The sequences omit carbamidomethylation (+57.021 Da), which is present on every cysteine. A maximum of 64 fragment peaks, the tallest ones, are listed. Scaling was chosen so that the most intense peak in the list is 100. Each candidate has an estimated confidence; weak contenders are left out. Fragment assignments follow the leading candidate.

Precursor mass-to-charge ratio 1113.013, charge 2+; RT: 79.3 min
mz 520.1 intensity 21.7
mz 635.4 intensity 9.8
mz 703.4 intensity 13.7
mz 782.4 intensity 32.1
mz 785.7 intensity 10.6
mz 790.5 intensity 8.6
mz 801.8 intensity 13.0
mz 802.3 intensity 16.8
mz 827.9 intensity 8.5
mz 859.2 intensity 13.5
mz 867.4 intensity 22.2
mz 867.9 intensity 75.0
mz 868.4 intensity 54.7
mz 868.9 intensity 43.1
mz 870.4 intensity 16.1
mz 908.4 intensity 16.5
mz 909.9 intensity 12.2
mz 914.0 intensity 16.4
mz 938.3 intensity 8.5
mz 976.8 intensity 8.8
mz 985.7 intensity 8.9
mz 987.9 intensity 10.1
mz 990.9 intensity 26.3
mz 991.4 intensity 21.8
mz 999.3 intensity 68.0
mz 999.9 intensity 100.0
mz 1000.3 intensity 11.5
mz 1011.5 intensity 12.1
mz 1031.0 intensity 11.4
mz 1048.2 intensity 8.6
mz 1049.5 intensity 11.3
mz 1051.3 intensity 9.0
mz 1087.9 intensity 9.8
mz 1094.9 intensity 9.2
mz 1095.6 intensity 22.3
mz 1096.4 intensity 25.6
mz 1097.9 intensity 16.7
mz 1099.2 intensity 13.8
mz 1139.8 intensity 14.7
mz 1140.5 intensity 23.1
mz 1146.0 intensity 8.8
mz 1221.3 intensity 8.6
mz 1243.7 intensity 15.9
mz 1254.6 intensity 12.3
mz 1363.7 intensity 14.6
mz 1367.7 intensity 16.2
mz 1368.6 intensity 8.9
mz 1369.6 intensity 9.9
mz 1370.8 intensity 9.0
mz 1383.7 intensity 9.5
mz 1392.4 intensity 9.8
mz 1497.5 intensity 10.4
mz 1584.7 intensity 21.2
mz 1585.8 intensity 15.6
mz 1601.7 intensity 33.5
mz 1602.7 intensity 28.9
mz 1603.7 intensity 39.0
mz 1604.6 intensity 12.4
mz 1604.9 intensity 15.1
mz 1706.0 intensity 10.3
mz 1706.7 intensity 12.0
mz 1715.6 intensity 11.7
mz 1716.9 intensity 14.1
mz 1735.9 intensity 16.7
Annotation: y4 = 520.1, y5 = 635.4, y6 = 782.4, y8 = 1011.5, y9 = 1139.8, y10 = 1254.6, y11 = 1383.7, y12 = 1497.5, y13 = 1584.7, y14 = 1715.6, y17++ = 999.9, y13 isotope = 1585.8
Call: INPGQMSNEDQTKFDTLMR (confidence 0.99)
Chemical formula: C92H149N27O33S2; Monoisotopic mass: 2224.0253 Da; Share of listed intensity explained: 22%; Protein: DUF6815 domain-containing protein (AB1Y20_023403, A0AB34JDR4); Residues: 1007-1025; Taxon: Prymnesium parvum

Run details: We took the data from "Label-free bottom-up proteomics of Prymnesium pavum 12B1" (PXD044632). Source organism: Prymnesium parvum. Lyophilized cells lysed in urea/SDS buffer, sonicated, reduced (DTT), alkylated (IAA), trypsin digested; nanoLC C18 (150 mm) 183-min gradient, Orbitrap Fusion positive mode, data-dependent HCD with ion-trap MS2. Conditions of this sample: strain: 12B1; material: lyophilized cell pellet; extract: tryptic peptides (urea/SDS lysate). The proteins had been digested by trypsin. For these measurements the instrument was Orbitrap Fusion and fragmentation was done by CID. Fragment tolerance: 0.5 m/z.